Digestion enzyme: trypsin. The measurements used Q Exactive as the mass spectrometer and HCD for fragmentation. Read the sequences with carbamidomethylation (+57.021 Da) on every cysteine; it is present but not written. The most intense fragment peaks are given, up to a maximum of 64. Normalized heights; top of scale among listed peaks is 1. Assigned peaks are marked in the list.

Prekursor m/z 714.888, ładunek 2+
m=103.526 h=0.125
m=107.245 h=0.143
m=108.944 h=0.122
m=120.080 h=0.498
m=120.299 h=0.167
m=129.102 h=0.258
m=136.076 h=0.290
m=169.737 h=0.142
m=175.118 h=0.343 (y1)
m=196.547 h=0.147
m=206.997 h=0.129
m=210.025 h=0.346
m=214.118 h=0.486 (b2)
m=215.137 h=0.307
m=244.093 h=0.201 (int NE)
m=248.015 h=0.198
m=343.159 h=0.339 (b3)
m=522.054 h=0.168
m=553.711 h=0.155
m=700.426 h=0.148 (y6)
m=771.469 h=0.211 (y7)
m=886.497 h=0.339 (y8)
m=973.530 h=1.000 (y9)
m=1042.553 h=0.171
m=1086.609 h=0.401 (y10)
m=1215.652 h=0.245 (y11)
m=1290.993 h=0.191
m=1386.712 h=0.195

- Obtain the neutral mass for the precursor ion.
  Using (m/z − 1.00728) × 2, the mass is 1427.761 Da.

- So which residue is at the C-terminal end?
  Residue: arginine (R).

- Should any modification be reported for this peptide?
  No, none to report.

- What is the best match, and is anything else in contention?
  1) VNELSDAEVLAIR 99%

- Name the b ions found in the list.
  b2 and b3.